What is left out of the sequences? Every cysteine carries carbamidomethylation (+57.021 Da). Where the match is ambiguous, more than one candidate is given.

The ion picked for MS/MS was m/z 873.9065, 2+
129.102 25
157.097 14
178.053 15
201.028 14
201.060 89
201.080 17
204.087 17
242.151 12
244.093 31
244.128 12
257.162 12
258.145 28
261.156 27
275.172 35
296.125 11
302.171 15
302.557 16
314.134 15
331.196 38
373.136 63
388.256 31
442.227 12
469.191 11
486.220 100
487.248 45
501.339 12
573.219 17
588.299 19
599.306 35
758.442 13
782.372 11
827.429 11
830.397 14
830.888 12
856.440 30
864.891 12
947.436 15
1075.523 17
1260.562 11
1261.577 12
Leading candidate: SPESGDVKTEETPENK (confident)
Modified residues: none
Chemical formula: C71H115N19O32
Monoisotopic mass: 1745.7956 Da
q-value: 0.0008
Source protein: Uncharacterized protein (GEV33_007306, A0A8J6HB07)
Residues: 201-216
Organism: Tenebrio molitor
Precursor neutral mass: 1745.798 Da
Residues the ladder does not order: P2-E3, S4-D6, T9-E11, P13-E14, N15-K16
What each peak is:
487.248	y4
261.156	y2
129.102	y1-H2O
588.299	y5
573.219	b6
1075.523	y9
947.436	y8
314.134	b3
830.397	y15²⁺
157.097	a2
864.891	precursor-H2O²⁺
244.128	y2-NH3
782.372	b8-H2O
1260.562	b12
296.125	b3-H2O

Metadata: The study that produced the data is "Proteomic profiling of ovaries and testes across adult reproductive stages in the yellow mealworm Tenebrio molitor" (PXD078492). The sample was obtained from Tenebrio molitor. Experimental condition: material: ovary; time: 1 days post-eclosion. Proteins were digested with trypsin. The instrument was Q Exactive HF, and the fragmentation method was HCD.